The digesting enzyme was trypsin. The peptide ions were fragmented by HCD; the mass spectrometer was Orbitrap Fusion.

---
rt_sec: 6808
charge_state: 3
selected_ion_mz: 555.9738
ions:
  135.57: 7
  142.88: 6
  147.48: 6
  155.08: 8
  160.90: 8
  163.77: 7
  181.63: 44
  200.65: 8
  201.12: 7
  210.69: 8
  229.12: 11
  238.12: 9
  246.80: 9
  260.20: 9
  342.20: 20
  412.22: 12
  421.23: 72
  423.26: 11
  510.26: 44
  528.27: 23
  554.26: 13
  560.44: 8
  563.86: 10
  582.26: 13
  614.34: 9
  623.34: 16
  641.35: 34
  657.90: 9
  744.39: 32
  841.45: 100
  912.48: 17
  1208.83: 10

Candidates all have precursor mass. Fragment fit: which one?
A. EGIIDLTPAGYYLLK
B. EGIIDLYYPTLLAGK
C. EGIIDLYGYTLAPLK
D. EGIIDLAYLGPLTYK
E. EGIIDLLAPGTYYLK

Answer: E
Series b and y, matched ions: 3 for A, 2 for B, 3 for C, 2 for D and 8 for E.

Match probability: 99%
Fragment matches: 260.20 (y2 +LK), 423.26 (y3 +Y), 744.39 (y6 +GTY), 841.45 (y7 +P), 421.23 (y7(2+)), 912.48 (y8 +A), 528.27 (b5), 641.35 (b6 +L), 412.22 (y7-H2O(2+)), 510.26 (b5-H2O), 623.34 (b6-H2O), 155.08 (internal-PG), 201.12 (internal-ID-CO), 229.12 (internal-ID), 342.20 (internal-IID), 582.26 (internal-PGTYY)